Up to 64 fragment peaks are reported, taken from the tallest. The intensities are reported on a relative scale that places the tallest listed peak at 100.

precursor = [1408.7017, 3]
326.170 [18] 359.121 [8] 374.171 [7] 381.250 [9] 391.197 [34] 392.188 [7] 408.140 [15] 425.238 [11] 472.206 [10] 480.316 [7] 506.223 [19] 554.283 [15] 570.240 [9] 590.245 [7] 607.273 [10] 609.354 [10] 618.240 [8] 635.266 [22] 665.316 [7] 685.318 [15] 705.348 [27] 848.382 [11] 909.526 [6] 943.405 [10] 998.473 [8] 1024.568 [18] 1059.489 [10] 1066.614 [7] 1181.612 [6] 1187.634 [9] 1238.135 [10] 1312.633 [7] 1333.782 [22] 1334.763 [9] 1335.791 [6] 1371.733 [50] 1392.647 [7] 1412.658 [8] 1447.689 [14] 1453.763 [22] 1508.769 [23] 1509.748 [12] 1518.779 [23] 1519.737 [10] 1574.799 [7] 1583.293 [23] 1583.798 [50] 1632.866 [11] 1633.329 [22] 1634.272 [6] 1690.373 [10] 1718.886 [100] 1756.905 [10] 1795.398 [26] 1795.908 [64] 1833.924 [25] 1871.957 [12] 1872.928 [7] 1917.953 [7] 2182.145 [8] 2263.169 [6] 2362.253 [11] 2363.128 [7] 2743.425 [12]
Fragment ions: 998.473 (y8), 1312.633 (y12), 705.348 (y13^2+ +P), 1508.769 (y14 +V), 1718.886 (y16 +PI), 1833.924 (y17 +D), 2263.169 (y21), 2362.253 (y22 +V), 1181.612 (y22^2+), 1238.135 (y23^2+ +I), 1371.733 (y26^2+ +PGI), 1518.779 (y28^2+ +MY), 1583.293 (y29^2+ +E), 1632.866 (y30^2+ +V), 1795.398 (y33^2+ +PDL), 391.197 (b3 +NLY), 506.223 (b4 +D), 635.266 (b5 +E), 1059.489 (b9), 1392.647 (y13-NH3), 1509.748 (y28-H2O^2+), 1574.799 (y29-NH3^2+), 374.171 (b3-NH3), 618.240 (b5-NH3), 943.405 (b8-NH3), 1519.737 (b28-H2O^2+), 607.273 (a5), 326.170 (int. PDL), 381.250 (int. PGII), 408.140 (int. YDE), 425.238 (int. PDLV), 480.316 (int. PGIIV), 554.283 (int. PDLVE), 1583.798 (y29^2+ 13C), 1795.908 (y33^2+ 13C)
Possible sequences:
1. NLYDEPDLVEMYPGIIVEATKDPIVPGSGLC(cam)TNFTISR - 90%
Modifications: carbamidomethylation on C31
Formula: C188H295N45O61S2
Calculated monoisotopic mass: 4223.0806 Da
Precursor error: +0.6 ppm
Matched intensity: 69%
Bond coverage: 16 of 37
From protein: linoleate 8R-lipoxygenase (ASPBRDRAFT_127895, A0A1L9UH05)
Residues: 519-556
Species: Aspergillus brasiliensis
Order taken from the database: N1-Y3, P6-L8, M11-Y12, P13-I15, E18-K21, P23-I24, G27-L30, C31-R38

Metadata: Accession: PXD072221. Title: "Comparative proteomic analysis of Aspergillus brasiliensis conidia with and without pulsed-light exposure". organism=Aspergillus brasiliensis CBS 101740. Recorded for this sample: strain: CBS 101740; material: conidia; treatment: untreated control; dose: 0 J/cm2. Digestion: trypsin. Note that the instrument was Q Exactive HF.